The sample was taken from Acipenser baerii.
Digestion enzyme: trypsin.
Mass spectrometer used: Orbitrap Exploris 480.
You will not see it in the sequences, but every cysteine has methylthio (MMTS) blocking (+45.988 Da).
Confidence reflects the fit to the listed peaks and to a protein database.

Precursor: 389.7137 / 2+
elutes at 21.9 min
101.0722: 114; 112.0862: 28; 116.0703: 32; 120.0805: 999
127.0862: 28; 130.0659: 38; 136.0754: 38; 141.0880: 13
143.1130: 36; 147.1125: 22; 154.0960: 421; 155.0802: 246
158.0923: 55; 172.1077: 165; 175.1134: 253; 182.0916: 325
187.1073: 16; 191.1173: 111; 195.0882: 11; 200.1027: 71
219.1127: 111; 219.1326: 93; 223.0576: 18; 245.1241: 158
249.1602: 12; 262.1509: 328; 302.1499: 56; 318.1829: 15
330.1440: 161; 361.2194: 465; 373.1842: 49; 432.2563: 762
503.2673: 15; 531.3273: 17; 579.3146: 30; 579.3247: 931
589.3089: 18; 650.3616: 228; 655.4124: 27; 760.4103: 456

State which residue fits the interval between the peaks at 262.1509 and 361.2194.
The spacing comes out at 99.0685. That corresponds to valine (V), residue mass 99.0684.

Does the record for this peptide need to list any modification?
No, there is none to report.

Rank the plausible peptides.
QAFAVSR, 99%

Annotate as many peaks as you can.
120.0805 imm(F); 579.3247 y5; 432.2563 y4; 361.2194 y3; 262.1509 y2; 182.0916 b2-18; 650.3616 y6; 172.1077 a2; 330.1440 b3-17; 245.1241 y2-17; 101.0722 a1; 219.1127 int AF; 191.1173 int AF-28; 200.1027 b2; 158.0923 y1-17; 112.0862 imm(R-17); 187.1073 int VS; 318.1829 int FAV

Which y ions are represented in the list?
y2, y3, y4, y5 and y6.

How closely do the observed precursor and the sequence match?
The m/z calculates to 389.7139, so the error is -0.6 ppm.

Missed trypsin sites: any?
No site was missed.

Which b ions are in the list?
b2.